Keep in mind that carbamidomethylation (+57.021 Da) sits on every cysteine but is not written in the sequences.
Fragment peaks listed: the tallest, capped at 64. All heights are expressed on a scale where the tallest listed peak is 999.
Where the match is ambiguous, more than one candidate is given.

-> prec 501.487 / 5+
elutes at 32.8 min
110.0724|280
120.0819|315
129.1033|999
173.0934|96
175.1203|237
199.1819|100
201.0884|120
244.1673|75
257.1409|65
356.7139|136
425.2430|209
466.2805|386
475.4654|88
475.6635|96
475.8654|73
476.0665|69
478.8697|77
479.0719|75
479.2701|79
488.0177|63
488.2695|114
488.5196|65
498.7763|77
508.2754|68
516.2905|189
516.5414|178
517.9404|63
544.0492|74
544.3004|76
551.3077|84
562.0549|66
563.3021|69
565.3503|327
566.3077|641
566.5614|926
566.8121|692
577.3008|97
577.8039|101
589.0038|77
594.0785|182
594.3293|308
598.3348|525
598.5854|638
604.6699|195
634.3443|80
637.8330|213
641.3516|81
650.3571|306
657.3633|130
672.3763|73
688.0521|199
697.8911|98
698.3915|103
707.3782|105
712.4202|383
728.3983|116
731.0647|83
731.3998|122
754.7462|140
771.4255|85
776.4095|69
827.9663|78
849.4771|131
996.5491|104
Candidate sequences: {"IKAELHSRPQPHIFHFVYKR": 0.99}
PTMs: none
Theoretical neutral mass: 2502.3761 Da
Source protein: Ras and Rab interactor 2 (RIN2, Q8WYP3)
Residues: 856-875
Species: Homo sapiens
Precursor neutral mass: 2502.399 Da
Order not shown by the fragments: S7-Q10, P11-H12, Y18-K19
Fragment ions: immonium H = 110.0724 | immonium F = 120.0819 | y1 = 175.1203 | y5^2+ = 356.7139 | y6^2+ = 425.2430 | y3 = 466.2805 | y19^5+ = 478.8697 | y19^5+ M+1 = 479.0719 | y19^5+ M+2 = 479.2701 | y7^2+ = 498.7763 | y4 = 565.3503 | y14^3+ = 604.6699 | y15^3+ = 650.3571 | y10^2+ = 672.3763 | y16^3+ = 688.0521 | b12^2+ = 697.8911 | b12^2+ M+1 = 698.3915 | y5 = 712.4202 | y17^3+ = 731.0647 | y17^3+ M+1 = 731.3998 | y18^3+ = 754.7462 | b14^2+ = 827.9663 | y6 = 849.4771 | y7 = 996.5491

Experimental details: The sample under study is from Homo sapiens. Proteolysis was carried out with trypsin. Fragmented by HCD.